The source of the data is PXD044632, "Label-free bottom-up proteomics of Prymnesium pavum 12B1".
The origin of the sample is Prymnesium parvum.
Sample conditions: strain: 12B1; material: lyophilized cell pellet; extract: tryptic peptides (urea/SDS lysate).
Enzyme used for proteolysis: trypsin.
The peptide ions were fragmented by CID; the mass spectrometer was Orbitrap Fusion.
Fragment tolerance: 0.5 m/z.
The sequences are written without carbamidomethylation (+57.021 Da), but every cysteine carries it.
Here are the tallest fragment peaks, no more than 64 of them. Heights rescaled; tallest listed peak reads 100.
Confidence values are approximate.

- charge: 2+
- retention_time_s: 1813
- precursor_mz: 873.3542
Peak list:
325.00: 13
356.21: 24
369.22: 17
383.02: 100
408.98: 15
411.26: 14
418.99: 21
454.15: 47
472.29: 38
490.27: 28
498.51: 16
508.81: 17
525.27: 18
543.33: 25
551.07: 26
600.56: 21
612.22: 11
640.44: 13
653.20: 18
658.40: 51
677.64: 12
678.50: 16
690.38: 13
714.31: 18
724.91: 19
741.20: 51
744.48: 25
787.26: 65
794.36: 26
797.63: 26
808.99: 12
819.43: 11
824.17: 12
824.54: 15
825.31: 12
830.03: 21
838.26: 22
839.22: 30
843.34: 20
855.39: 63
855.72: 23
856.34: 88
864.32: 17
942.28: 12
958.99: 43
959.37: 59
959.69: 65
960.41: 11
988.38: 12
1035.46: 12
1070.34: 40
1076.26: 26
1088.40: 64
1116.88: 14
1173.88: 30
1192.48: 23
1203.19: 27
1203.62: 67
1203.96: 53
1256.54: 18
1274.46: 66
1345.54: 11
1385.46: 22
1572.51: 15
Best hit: EAEAAADEPQDEEADR, probability 0.99
Modifications: none; Molecular formula: C68H104N20O34; Calculated mass: 1744.7024 Da; Matched intensity: 40%; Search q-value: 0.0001; From protein: RNA helicase (AB1Y20_006806, A0AB34J2V6); Taxon: Prymnesium parvum; Observed mass: 1744.694 Da; Order not shown by the fragments: A2-A4, P9-E12, A14-R16
Assigned peaks:
ion	m/z
y4	490.27
y8	959.69
y9	1088.40
y10	1203.62
y11	1274.46
y12	1345.54
y15++	808.99
b5	472.29
b6	543.33
b7	658.40
b8	787.26
b12	1256.54
b13	1385.46
b4-H2O	383.02
b5-H2O	454.15
b6-H2O	525.27
b7-H2O	640.44
parent-H2O++	864.32